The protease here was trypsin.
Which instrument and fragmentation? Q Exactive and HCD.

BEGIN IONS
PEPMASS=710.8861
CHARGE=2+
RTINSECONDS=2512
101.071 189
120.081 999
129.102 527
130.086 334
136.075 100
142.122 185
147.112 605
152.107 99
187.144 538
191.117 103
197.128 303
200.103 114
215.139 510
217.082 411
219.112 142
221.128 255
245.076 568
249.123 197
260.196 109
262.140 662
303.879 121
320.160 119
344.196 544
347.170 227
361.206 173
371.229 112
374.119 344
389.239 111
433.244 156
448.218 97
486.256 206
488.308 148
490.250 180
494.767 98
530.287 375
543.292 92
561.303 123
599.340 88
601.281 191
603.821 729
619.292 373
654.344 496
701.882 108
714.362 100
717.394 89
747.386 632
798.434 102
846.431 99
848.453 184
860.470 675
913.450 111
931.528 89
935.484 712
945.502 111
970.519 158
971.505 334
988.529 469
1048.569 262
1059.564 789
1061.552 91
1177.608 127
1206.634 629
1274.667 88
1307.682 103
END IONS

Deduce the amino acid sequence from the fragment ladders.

The precursor ion (m/z 710.8861, charge 2+) has a neutral mass of 1419.758 Da.

The y series is read from the C-terminus and starts from water plus a proton (19.018):
y1 147.112: +128.094 = K
y2 262.140: +115.028 = D
y3 361.206: +99.066 = V
y4 490.250: +129.044 = E
y5 619.292: +129.042 = E
y6 747.386: +128.094 = K
y7 860.470: +113.084 = L/I
y8 988.529: +128.059 = Q
y9 1059.564: +71.035 = A
y10 1206.634: +147.070 = F
y11 1307.682: +101.048 = T
What remains between the final y ion and the whole peptide (MH+)? 113.08 = L/I

Start at 1.007 (a proton) and follow the b series from the N-terminus:
b2 215.139: +214.132 = a gap, perhaps L/I + T
b4 433.244: +218.105 = a gap, perhaps A + F
b5 561.303: +128.059 = Q
b 931.528: +370.225 = residues left unassigned
b 1274.667: +343.139 = residues left unassigned
Whole peptide (MH+, less water) minus the last b ion: 128.09 = K

With a calculated mass of 1419.761 Da, LTFAQLKEEVDK is the matched peptide. These steps cannot tell L from I.

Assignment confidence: 0.99
Identified fragments: 101.071 (Q immonium); 120.081 (F immonium); 129.102 (y(1)-H2O); 130.086 (y(1)-NH3); 147.112 (y(1)); 187.144 (a(2)); 191.117 (int. FA-CO); 197.128 (b(2)-H2O); 200.103 (int. AQ); 215.139 (b(2)); 219.112 (int. FA); 221.128 (int. TF-CO); 249.123 (int. TF); 262.140 (y(2)); 320.160 (int. TFA); 344.196 (b(3)-H2O); 347.170 (int. FAQ); 361.206 (y(3)); 371.229 (int. LKE); 433.244 (b(4)); 448.218 (int. TFAQ); 486.256 (y(8)-NH3++); 490.250 (y(4)); 494.767 (y(8)++); 530.287 (y(9)++); 543.292 (b(5)-H2O); 561.303 (b(5)); 601.281 (y(5)-H2O); 603.821 (y(10)++); 619.292 (y(5)); 654.344 (y(11)++); 701.882 (p-H2O++); 747.386 (y(6)); 860.470 (y(7)); 931.528 (b(8)); 970.519 (y(8)-H2O); 971.505 (y(8)-NH3); 988.529 (y(8)); 1059.564 (y(9)); 1206.634 (y(10)); 1274.667 (b(11)); 1307.682 (y(11))
Likely co-fragmented peptide: DEELSC(cam)TVVELK (2+), giving 245.076 (b(2)); 260.196 (y(2)); 374.119 (b(3)); 389.239 (y(3)); 488.308 (y(4)); 848.453 (y(7)); 935.484 (y(8)); 1048.569 (y(9)); 1177.608 (y(10))